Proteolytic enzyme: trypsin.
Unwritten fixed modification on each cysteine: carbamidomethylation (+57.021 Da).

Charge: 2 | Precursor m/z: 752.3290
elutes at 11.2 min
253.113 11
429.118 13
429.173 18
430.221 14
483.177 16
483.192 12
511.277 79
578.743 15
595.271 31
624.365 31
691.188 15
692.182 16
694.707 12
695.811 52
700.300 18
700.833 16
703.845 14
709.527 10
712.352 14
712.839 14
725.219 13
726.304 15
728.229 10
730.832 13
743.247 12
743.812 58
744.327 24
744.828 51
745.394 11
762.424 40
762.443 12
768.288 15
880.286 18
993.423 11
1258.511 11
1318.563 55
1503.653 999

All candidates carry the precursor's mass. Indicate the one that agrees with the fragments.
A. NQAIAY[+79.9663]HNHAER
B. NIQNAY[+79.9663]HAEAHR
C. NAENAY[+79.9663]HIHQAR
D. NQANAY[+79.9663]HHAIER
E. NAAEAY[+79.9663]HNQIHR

C
Matching b and y ions: 0 for A, 0 for B, 8 for C, 0 for D and 1 for E.

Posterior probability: 99%
Ions assigned: 429.173 -> b4, 483.177 -> b5-NH3, 511.277 -> y4, 595.271 -> y9++, 624.365 -> y5, 725.219 -> b6-H2O, 743.247 -> b6, 743.812 -> precursor-NH3++, 880.286 -> b7, 1258.511 -> b10, 1318.563 -> y10, 1503.653 -> precursor